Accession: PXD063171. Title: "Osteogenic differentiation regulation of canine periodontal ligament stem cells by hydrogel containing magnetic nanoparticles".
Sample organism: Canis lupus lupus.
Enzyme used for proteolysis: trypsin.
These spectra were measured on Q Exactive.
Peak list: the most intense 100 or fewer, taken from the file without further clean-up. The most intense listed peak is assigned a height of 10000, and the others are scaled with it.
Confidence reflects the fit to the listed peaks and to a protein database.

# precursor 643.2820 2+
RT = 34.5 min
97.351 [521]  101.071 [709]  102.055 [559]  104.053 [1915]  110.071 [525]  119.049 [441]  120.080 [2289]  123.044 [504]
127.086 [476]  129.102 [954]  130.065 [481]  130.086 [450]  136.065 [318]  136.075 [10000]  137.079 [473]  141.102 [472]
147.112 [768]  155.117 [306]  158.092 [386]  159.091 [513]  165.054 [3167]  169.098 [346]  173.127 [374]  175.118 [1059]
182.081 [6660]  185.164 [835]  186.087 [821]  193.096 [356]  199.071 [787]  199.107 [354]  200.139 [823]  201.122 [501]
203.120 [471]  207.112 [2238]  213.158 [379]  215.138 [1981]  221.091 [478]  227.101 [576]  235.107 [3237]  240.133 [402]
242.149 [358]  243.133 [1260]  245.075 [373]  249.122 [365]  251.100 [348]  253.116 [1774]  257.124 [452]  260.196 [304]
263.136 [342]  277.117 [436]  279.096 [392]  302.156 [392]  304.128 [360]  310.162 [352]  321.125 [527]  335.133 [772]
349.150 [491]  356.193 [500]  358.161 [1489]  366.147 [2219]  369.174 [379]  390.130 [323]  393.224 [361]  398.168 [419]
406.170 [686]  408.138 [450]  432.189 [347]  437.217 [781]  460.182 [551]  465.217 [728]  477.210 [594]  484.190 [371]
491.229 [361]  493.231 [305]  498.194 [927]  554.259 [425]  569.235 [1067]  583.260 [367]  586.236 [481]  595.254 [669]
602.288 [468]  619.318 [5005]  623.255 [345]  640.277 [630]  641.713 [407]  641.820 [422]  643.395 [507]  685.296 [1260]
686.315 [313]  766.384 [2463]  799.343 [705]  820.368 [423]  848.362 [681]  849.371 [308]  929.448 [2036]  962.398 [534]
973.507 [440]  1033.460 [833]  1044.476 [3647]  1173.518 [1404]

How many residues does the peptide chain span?
11 residues.

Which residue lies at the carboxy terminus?
Y, that is, tyrosine.

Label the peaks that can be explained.
- Y immonium, 136.08
- y1, 182.08
- b2, 235.11
- a2, 207.11
- b3, 366.15
- M immonium, 104.05
- y2, 253.12
- b6, 685.30
- int YGYN, 498.19
- b9, 1033.46
- a4, 437.22
- int GYN, 335.13
- b4, 465.22
- int GYNA, 406.17
- b7, 848.36
- b8, 962.40
- int YNA, 349.15
- Y immonium iso1, 137.08
- int NAA, 257.12
- a7, 820.37
- b7 iso1, 849.37

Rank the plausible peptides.
YAMVYGYNAAY (confidence 99%)

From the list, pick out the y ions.
y1 and y2.

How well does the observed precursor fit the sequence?
Compared with the calculated m/z (643.2815), the error amounts to +0.7 ppm.

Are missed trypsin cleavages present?
There are none.

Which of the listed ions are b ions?
b2, b3, b4, b6, b7, b8 and b9.